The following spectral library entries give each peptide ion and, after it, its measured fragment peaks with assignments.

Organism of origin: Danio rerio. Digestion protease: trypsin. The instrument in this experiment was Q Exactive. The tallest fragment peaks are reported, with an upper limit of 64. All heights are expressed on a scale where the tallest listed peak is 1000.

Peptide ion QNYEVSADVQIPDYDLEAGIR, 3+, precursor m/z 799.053
(169.133 62)
(173.128 67)
(175.119 147) <y1>
(181.096 90)
(183.112 54)
(185.092 121) <int PD-CO>
(185.164 52)
(187.107 65) <int VS>
(197.128 78)
(199.180 50)
(200.139 57) <int VQ-CO>
(201.123 167) <int EV-CO>
(212.102 51)
(213.086 198) <int PD>
(215.138 92) <int LE-CO>
(219.132 125)
(228.134 126) <int VQ>
(229.082 67)
(229.117 114) <int EV>
(229.154 231)
(230.113 59)
(242.150 64) <int QI>
(243.108 50) <b2>
(243.134 50) <int LE>
(270.143 58)
(274.101 96) <int SAD>
(286.139 58) <int ADV>
(292.128 97)
(314.170 58) <int LEA>
(316.186 50)
(341.183 69)
(342.163 82)
(344.148 78)
(373.171 76) <int VSAD>
(389.145 80) <b3-NH3>
(416.261 148) <y4>
(444.294 53)
(457.194 52)
(491.175 110) <int PDYD>
(518.187 151) <b4-NH3>
(535.206 84)
(545.300 65) <y5>
(574.779 83) <y10^2>
(575.283 87) <y10^2 iso1>
(584.281 52)
(617.254 79) <b5-NH3>
(634.281 131) <b5>
(658.388 254) <y6>
(773.416 102) <y7>
(774.409 51)
(889.365 98) <b8-H2O>
(907.376 224) <b8>
(936.474 254) <y8>
(963.537 84)
(964.524 52)
(1006.446 53) <b9>
(1022.472 50)
(1023.494 74)
(1051.506 141) <y9>
(1075.476 89)
(1148.556 1000) <y10>
(1261.634 64) <y11>
(1305.709 69)
(1306.715 106)
How sure: almost certain, 99%